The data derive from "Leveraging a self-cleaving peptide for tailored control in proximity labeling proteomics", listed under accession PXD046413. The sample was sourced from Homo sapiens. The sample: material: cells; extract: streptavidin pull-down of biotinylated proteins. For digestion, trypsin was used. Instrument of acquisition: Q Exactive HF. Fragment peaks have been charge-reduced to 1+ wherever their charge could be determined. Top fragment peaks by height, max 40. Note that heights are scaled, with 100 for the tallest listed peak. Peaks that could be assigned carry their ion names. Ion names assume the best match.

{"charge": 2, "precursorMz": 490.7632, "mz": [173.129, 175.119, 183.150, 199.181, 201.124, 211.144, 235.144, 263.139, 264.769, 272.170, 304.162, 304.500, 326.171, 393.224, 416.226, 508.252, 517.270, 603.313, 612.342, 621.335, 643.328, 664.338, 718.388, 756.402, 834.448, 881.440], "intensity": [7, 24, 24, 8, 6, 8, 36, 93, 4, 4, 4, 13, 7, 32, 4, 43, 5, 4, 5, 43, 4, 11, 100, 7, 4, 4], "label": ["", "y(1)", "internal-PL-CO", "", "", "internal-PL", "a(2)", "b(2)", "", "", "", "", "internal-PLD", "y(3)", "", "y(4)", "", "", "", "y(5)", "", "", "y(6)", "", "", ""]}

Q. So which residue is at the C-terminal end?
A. Arginine [R].

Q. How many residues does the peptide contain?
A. Its length is 8 residues.

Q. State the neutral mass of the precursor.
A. 979.512 Da, the result of (m/z minus 1.00728) times 2.

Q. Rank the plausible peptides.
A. VYPLDFAR (prob. 99%)

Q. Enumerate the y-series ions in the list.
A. y1, y3, y4, y5 and y6.

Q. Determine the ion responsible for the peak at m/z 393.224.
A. The peak at m/z 393.224 is y(3): the last 3 residues (FAR), charge 1+.

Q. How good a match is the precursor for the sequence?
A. The error is -0.9 ppm relative to the theoretical m/z of 490.7636.